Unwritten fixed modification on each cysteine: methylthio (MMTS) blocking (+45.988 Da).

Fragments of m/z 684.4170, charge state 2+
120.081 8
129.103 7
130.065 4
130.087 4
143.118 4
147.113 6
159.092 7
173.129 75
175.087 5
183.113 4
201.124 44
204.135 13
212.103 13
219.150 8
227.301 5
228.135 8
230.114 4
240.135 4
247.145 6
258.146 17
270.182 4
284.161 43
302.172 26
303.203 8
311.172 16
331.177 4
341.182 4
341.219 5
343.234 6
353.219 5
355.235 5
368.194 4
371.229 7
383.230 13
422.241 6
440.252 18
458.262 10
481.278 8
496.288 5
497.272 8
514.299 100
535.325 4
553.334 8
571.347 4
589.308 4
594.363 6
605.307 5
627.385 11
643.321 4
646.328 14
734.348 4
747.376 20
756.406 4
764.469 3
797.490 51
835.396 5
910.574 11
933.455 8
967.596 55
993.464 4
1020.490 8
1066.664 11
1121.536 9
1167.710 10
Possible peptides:
* SITVGIIGLPNVGK, probability 0.99
Elemental formula: C62H110N16O18
Matched intensity: 75%
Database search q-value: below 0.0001
Neutral mass: 1366.819 Da
Peaks accounted for:
mz,ion
129.10,y1-H2O
130.09,y1-NH3
147.11,y1
173.13,a2
183.11,b2-H2O
201.12,b2
204.14,y2
212.10,internal PN
240.14,internal TVG-H2O
258.15,internal TVG
270.18,internal VGI
284.16,b3-H2O
302.17,b3
303.20,y3
311.17,internal PNV
341.22,internal GIIG
368.19,internal PNVG
371.23,internal ITVG
383.23,b4-H2O
440.25,b5-H2O
458.26,b5
497.27,y5-NH3
514.30,y5
553.33,b6-H2O
571.35,b6
627.39,y6
797.49,y8
910.57,y9
967.60,y10
1066.66,y11
1167.71,y12

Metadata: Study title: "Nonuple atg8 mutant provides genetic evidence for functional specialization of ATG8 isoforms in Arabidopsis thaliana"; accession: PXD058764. Sample: Arabidopsis thaliana. Digestion: trypsin. Mass spectrometer Orbitrap Exploris 480, fragmentation HCD.